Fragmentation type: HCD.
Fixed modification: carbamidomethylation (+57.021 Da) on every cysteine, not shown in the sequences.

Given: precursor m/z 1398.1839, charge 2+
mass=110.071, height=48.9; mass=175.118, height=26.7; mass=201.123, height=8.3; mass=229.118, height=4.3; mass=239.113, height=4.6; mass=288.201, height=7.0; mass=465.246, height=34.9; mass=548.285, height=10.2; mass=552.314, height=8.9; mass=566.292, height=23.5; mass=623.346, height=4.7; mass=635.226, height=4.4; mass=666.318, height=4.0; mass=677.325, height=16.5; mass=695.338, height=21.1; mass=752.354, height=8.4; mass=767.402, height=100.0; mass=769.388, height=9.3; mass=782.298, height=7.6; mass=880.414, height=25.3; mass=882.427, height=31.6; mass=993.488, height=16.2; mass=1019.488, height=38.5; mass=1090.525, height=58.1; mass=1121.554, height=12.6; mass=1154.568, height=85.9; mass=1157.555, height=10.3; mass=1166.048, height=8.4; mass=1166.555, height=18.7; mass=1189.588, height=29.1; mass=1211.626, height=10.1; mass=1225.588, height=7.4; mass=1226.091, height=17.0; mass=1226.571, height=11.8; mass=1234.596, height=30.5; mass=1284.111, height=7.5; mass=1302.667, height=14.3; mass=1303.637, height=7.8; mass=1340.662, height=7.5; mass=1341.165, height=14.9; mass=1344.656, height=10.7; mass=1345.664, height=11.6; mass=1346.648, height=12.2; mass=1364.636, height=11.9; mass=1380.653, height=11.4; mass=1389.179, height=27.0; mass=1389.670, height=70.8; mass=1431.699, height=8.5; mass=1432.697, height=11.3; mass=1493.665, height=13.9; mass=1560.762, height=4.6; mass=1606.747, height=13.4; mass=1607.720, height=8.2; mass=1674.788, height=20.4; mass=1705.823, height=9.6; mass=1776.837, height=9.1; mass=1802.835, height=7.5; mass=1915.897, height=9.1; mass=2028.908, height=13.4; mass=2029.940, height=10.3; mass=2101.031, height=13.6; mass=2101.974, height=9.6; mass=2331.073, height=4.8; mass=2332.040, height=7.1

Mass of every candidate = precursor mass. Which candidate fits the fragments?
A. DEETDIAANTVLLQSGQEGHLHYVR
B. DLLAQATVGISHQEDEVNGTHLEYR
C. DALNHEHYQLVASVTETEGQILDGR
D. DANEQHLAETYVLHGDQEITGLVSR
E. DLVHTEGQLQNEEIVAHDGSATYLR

E
Series b and y, matched ions: 3 for A, 4 for B, 3 for C, 2 for D and 31 for E.

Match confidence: secure, 99%
Annotation: y7 = 767.402, precursor-NH3++ = 1389.670, y10 = 1090.525, immonium H = 110.071, y9 = 1019.488, b4 = 465.246, y8 = 882.427, y22++ = 1234.596, y11 = 1189.588, precursor-H2O++ = 1389.179, y1 = 175.118, b8 = 880.414, b5 = 566.292, b6 = 695.338, y15 = 1674.788, y21++ isotope = 1166.555, y22-NH3++ = 1226.091, b6-H2O = 677.325, b9 = 993.488, y24++ isotope = 1341.165, y12 = 1302.667, b13 = 1493.665, y19 = 2101.031, b14 = 1606.747, b10 = 1121.554, b12-H2O = 1346.648, b12 = 1364.636, y13 isotope = 1432.697, y21-NH3++ = 1157.555, b5-H2O = 548.285, b15 = 1705.823, b16 = 1776.837, y4 = 552.314, y13 = 1431.699, y21++ = 1166.048, b7 = 752.354, a2 = 201.123, y23++ = 1284.111, y16 = 1802.835, y24++ = 1340.662, y22-H2O++ = 1225.588, y2 = 288.201, y21 = 2331.073, y5 = 623.346, y14 = 1560.762, internal-HT = 239.113, b2 = 229.118